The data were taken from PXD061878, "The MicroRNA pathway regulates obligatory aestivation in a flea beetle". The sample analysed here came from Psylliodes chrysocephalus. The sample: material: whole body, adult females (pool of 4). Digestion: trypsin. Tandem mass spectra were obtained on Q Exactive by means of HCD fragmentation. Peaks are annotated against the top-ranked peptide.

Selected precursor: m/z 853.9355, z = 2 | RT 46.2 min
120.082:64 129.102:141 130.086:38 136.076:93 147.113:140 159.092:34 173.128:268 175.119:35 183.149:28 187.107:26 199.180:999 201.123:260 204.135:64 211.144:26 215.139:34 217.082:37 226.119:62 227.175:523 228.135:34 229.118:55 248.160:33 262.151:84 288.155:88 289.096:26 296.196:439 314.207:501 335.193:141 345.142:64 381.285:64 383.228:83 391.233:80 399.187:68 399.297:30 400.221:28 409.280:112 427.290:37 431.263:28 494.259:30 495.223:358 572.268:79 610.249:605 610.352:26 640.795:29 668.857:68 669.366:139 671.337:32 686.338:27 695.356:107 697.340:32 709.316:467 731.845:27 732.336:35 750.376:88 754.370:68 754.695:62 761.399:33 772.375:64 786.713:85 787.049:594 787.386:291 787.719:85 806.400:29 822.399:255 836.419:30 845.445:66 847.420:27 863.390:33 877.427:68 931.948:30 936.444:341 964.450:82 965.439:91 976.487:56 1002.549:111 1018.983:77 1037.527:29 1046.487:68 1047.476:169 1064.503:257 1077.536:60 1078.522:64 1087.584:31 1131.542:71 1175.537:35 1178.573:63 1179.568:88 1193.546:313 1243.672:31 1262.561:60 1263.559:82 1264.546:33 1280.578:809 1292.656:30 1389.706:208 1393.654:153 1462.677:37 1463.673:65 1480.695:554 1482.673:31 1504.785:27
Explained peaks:
- y1, 147.113
- y2, 248.160
- y3, 335.193
- y4, 495.223
- y5, 610.249
- y6, 709.316
- y7, 822.399
- y8, 936.444
- y9, 1064.503
- y10, 1193.546
- y11, 1280.578
- y11(2+), 640.795
- y12, 1393.654
- y12(2+), 697.340
- y13, 1480.695
- b2, 227.175
- b3, 314.207
- b4, 427.290
- y1-18, 129.102
- y1-17, 130.086
- y9-18, 1046.487
- y9-17, 1047.476
- y10-18, 1175.537
- y11-18, 1262.561
- y11-17, 1263.559
- y13-18, 1462.677
- y13-17, 1463.673
- y13-18(2+), 731.845
- y13-17(2+), 732.336
- b3-18, 296.196
- b4-18, 409.280
- a2, 199.180
- a4, 399.297
- int IS-28, 173.128
- int IS, 201.123
- int SE, 217.082
- int NL, 228.135
- int SLS, 288.155
- int SEQ, 345.142
Putative peptide: LISLSEQNLVDC(+57.02)STK
Probability correct: 99%
Modified residues: carbamidomethylation on C12
Elemental formula: C71H123N19O27S
Theoretical neutral mass: 1705.8557 Da
Matched intensity: 67%
Bonds covered: 13 of 14
Species: Psylliodes chrysocephalus
Precursor neutral mass: 1705.856 Da
Residues the ladder does not order: none